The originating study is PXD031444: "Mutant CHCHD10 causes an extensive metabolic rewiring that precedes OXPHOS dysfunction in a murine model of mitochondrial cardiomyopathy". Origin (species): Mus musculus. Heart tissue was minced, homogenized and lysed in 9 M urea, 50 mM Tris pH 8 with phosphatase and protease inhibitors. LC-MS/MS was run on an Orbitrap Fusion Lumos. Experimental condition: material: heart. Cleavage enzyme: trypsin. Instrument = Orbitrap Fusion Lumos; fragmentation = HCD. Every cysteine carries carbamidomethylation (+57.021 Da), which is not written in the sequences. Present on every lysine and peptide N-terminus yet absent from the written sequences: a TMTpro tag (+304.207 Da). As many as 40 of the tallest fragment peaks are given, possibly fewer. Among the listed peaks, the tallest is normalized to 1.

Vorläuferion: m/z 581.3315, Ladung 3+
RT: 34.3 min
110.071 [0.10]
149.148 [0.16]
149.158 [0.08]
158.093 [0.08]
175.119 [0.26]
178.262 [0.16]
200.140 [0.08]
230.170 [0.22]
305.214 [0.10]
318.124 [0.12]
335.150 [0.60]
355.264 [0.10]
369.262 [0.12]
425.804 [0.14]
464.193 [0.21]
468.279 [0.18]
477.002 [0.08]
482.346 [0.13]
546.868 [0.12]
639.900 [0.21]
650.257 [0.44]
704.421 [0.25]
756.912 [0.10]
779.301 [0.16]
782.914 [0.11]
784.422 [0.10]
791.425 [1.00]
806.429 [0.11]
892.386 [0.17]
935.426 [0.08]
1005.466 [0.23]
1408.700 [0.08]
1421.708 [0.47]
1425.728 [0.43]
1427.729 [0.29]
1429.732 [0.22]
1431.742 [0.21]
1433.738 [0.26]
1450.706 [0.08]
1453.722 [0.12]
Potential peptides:
#1 KLLEGEECR 0.99
Monoisotopic mass: 1740.9690 Da
Error: +2.1 ppm
Intensity explained: 41%
Cleavages seen: 7 of 8
Neutral mass: 1740.973 Da
Residues whose order the peaks leave open: G5-E6
Peak assignments: 158.093: y1-NH3, 175.119: y1, 305.214: cleaved tag, 318.124: y2-NH3, 335.150: y2, 369.262: b1++, 425.804: b2++, 464.193: y3, 482.346: b3++, 546.868: b4++, 639.900: b6++, 650.257: y5, 704.421: b7++, 779.301: y6, 892.386: y7, 1005.466: y8